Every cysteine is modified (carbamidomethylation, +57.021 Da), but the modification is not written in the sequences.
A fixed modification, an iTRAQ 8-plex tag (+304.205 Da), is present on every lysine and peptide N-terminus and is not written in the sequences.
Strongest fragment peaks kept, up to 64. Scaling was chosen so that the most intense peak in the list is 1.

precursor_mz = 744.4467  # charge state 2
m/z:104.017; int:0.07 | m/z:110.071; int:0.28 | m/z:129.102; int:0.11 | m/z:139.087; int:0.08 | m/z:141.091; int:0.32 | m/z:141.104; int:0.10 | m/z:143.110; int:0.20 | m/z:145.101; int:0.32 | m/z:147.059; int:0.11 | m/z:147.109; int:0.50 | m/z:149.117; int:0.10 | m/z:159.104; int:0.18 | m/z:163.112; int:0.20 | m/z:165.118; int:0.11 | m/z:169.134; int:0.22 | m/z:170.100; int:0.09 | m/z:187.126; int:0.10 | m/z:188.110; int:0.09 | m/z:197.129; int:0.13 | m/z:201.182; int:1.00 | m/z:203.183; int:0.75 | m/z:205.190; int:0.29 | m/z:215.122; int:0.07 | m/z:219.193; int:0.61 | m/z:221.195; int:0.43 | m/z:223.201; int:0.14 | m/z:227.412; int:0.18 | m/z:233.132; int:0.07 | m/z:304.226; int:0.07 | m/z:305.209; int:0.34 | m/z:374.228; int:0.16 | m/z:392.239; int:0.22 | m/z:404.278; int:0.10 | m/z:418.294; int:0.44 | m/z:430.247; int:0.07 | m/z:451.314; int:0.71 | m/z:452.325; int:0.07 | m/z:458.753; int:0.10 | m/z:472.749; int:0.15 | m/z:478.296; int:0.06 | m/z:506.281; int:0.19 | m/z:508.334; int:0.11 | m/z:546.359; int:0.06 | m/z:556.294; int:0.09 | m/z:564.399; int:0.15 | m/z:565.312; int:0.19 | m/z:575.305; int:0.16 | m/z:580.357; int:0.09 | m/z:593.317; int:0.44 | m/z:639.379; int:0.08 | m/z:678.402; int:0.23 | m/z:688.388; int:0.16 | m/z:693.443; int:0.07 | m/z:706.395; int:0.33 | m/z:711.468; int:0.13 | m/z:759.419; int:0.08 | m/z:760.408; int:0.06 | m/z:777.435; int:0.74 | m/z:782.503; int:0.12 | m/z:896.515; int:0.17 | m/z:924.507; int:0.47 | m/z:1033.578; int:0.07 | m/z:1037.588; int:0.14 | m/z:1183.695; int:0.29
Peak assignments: y1 (451.314) | y2 (564.399) | y3 (711.468) | y4 (782.503) | b1 (392.239) | b2 (506.281) | b3 (593.317) | b4 (706.395) | b5 (777.435) | b6 (924.507) | b7 (1037.588) | b3-H2O (575.305) | b4-H2O (688.388) | b5-H2O (759.419) | b5-NH3 (760.408) | a2 (478.296) | a4 (678.402) | cleaved tag (305.209)
Leading candidate: SNSLAFIK 90%
Modified residues: only the fixed ones
Formula: C54[13C]14H114N16[15N]2O18
Calculated mass: 1486.8969 Da
Error: -12.1 ppm
Share of listed intensity explained: 34%
Measured neutral mass: 1486.879 Da
Order taken from the database: none

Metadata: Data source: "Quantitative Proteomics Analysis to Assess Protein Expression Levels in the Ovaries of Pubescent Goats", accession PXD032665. Organism(s): Capra hircus. Proteolytic enzyme: trypsin. Acquired on Q Exactive HF.